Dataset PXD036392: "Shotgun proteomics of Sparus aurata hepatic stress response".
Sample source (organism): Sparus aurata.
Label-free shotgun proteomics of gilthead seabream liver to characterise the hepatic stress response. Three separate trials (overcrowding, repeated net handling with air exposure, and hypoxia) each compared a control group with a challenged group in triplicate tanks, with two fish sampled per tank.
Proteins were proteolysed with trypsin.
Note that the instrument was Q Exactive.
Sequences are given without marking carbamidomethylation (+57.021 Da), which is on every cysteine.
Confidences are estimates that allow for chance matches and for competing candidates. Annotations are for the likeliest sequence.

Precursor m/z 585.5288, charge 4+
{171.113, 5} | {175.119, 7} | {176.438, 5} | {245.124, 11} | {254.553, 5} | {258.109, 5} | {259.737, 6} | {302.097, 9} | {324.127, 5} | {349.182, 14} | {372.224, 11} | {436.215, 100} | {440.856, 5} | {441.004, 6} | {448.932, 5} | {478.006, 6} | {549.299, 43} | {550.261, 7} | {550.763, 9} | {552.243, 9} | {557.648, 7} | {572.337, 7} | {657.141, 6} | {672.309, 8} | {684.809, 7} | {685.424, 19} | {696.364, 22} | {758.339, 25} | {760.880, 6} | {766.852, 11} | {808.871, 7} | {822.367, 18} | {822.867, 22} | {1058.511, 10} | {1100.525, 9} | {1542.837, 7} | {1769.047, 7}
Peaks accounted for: {"436.215": "y4", "549.299": "y5", "758.339": "b13(2+)", "822.867": "b14(2+)+i", "696.364": "y6", "822.367": "b14(2+)", "349.182": "y3", "245.124": "y2-NH3", "302.097": "internal N[Deamidated]EG", "550.763": "b9(2+)+i", "552.243": "b5", "684.809": "b12-H2O(2+)", "175.119": "y1", "550.261": "b9(2+)", "171.113": "b2", "258.109": "internal EQ"}
Likeliest peptide: LGEHDIYRN[Deamidated]EGTEQFISSSR
P(correct): 85%
PTMs: deamidation on N9
Monoisotopic mass: 2338.0826 Da
Intensity explained: 66%
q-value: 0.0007
Measured neutral mass: 2338.086 Da